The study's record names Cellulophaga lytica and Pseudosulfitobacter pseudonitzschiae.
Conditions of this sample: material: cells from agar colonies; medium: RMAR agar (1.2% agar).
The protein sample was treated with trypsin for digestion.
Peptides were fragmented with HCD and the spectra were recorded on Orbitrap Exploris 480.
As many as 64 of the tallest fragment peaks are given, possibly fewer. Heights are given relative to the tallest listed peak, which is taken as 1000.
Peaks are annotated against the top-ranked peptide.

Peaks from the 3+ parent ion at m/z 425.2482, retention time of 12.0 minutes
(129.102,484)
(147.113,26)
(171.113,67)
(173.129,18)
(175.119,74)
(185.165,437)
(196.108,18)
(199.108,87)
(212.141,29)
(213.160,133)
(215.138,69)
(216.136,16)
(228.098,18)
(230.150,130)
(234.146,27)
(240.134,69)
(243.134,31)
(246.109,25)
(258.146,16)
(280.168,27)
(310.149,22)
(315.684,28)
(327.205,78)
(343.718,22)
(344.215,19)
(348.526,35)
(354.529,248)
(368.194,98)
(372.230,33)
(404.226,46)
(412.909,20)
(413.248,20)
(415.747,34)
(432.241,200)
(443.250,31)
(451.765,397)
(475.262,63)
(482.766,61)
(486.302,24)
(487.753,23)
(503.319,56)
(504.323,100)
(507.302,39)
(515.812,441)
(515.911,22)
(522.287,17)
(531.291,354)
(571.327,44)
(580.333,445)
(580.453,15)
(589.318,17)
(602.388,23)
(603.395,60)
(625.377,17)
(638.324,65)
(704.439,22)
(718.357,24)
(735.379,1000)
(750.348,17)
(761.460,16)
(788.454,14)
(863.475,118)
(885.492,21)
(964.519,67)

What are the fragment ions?
171.113: int(PT-CO)
175.119: y1
185.165: a2
199.108: int(PT)
212.141: int(TK-H2O)
213.160: b2
230.150: int(TK)
327.205: int(PTK)
354.529: y9^3
368.194: y6^2
404.226: y3
432.241: y7^2
475.262: y4
482.766: y8^2
522.287: y9-H2O^2
531.291: y9^2
638.324: y5
718.357: y6-NH3
735.379: y6
863.475: y7
964.519: y8

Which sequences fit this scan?
IVPTKPYATQR [confident]